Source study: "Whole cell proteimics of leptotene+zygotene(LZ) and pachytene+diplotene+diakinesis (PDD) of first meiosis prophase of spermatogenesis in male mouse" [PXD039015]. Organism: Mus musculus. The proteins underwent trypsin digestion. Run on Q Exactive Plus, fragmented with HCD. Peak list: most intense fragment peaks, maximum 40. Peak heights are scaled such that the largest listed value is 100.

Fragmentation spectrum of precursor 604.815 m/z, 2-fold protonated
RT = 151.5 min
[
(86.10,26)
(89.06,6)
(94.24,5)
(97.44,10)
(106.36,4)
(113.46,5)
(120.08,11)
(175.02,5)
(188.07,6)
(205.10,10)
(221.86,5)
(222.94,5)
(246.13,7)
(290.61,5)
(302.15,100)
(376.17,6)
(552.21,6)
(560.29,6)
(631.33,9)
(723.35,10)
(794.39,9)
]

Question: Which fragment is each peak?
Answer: y1 (205.10) | y2 (302.15) | b5 (560.29) | b6 (631.33) | b7 (794.39) | int(PMF) (376.17) | imm(L/I) (86.10) | imm(F) (120.08)

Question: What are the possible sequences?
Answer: APMFLAYIPW
Confidence: firm, 99%